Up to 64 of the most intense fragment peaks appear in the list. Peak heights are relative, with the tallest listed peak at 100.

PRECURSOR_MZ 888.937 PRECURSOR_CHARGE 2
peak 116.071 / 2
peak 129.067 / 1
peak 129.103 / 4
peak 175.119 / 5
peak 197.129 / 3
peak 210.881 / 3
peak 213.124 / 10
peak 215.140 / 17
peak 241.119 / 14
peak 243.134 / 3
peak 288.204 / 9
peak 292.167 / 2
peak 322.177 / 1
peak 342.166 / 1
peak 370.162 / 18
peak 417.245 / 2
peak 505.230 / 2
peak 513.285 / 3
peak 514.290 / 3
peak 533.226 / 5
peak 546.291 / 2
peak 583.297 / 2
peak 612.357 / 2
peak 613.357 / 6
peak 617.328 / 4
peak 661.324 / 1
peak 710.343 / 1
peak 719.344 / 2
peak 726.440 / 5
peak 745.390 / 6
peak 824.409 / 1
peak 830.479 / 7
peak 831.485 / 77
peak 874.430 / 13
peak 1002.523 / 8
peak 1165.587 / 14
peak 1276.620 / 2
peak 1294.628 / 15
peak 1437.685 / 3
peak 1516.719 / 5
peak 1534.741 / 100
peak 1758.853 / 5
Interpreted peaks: 175.12 y1 +R, 288.20 y2 +L, 417.25 y3 +E, 546.29 y4 +E, 617.33 y5 +A, 745.39 y6 +Q, 874.43 y7 +E, 1002.52 y8 +K, 1165.59 y9 +Y, 583.30 y9(2+), 1294.63 y10 +E, 1437.69 y11 +E[+14.0157], 719.34 y11(2+), 1534.74 y12 +P, 824.41 y13(2+) +I, 243.13 b2 +EI, 1276.62 y10-H2O, 710.34 y11-H2O(2+), 1516.72 y12-H2O, 322.18 b3-H2O, 215.14 a2, 213.12 internal-PE[+14.0157]-CO, 241.12 internal-PE[+14.0157], 292.17 internal-YK, 370.16 internal-PE[+14.0157]E, 533.23 internal-PE[+14.0157]EY, 661.32 internal-PE[+14.0157]EYK
Sequence: EIPE[+14.0157]EYKEQAEELR
ID confidence: very likely
Lower-ranked matches: -
Modifications: methylation on E4
Chemical formula: C77H121N19O29
Monoisotopic mass: 1775.8578 Da
Explained intensity: 68%
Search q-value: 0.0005
From protein: Elongation factor G (fusA, P80868)
Location: 198-211
Order not fixed by the main ion series: none

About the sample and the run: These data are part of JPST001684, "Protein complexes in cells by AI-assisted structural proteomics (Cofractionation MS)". organism=Bacillus subtilis subsp. subtilis str. 168. Digestion was done with trypsin. The instrument was Q Exactive.